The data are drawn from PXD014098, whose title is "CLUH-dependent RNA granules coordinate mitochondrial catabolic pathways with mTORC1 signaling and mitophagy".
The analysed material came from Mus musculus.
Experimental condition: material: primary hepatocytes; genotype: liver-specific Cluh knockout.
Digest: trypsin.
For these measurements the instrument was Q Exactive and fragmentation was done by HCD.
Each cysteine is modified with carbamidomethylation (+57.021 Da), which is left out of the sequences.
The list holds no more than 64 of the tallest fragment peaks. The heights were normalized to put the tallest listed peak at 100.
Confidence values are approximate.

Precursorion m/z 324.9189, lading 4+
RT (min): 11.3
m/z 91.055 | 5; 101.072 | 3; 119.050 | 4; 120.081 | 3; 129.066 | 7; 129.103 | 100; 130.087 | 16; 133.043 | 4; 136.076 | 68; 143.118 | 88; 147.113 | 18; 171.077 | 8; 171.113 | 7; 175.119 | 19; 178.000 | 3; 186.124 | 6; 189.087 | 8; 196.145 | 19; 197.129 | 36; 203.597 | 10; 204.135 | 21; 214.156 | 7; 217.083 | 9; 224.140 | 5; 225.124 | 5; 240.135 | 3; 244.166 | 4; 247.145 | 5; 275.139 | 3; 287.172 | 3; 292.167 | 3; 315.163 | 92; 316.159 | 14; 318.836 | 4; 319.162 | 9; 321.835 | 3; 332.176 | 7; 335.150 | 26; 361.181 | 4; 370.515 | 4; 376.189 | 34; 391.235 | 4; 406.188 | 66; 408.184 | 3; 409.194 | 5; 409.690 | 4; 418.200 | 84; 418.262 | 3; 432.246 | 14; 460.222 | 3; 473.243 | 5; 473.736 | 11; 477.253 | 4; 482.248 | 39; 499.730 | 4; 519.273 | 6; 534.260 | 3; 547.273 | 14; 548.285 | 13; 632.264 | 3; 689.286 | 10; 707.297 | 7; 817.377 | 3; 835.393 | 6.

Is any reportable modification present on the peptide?
Nope.

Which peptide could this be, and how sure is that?
1. GIYKGDRESSGK | 0.99

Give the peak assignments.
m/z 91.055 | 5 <?>; 101.072 | 3 <?>; 119.050 | 4 <?>; 120.081 | 3 <?>; 129.066 | 7 <?>; 129.103 | 100 <y(1)-H2O>; 130.087 | 16 <y(1)-NH3>; 133.043 | 4 <?>; 136.076 | 68 <imm. Y>; 143.118 | 88 <a(2)>; 147.113 | 18 <y(1)>; 171.077 | 8 <?>; 171.113 | 7 <b(2)>; 175.119 | 19 <?>; 178.000 | 3 <?>; 186.124 | 6 <y(2)-H2O>; 189.087 | 8 <ES-CO internal>; 196.145 | 19 <?>; 197.129 | 36 <?>; 203.597 | 10 <?>; 204.135 | 21 <y(2)>; 214.156 | 7 <?>; 217.083 | 9 <ES internal>; 224.140 | 5 <?>; 225.124 | 5 <?>; 240.135 | 3 <?>; 244.166 | 4 <?>; 247.145 | 5 <?>; 275.139 | 3 <?>; 287.172 | 3 <?>; 292.167 | 3 <YK internal>; 315.163 | 92 <?>; 316.159 | 14 <?>; 318.836 | 4 <?>; 319.162 | 9 <?>; 321.835 | 3 <y(9)(3+)>; 332.176 | 7 <y(6)(2+)>; 335.150 | 26 <?>; 361.181 | 4 <?>; 370.515 | 4 <?>; 376.189 | 34 <y(10)(3+)>; 391.235 | 4 <?>; 406.188 | 66 <?>; 408.184 | 3 <?>; 409.194 | 5 <y(8)-H2O(2+)>; 409.690 | 4 <y(8)-NH3(2+)>; 418.200 | 84 <y(8)(2+)>; 418.262 | 3 <?>; 432.246 | 14 <?>; 460.222 | 3 <?>; 473.243 | 5 <y(9)-H2O(2+)>; 473.736 | 11 <y(9)-NH3(2+)>; 477.253 | 4 <?>; 482.248 | 39 <y(9)(2+)>; 499.730 | 4 <?>; 519.273 | 6 <?>; 534.260 | 3 <?>; 547.273 | 14 <b(10)(2+)>; 548.285 | 13 <?>; 632.264 | 3 <?>; 689.286 | 10 <?>; 707.297 | 7 <?>; 817.377 | 3 <y(8)-H2O>; 835.393 | 6 <y(8)>.

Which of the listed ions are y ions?
y1, y2, y6, y8, y9 and y10.

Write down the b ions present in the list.
b2 and b10.

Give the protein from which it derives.
Transmembrane emp24 domain-containing protein 2 (Tmed2, Q9R0Q3), residues 68 to 79.

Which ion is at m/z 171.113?
The peak at m/z 171.113 belongs to b(2), i.e. the first 2 residues (GI), charge 1+.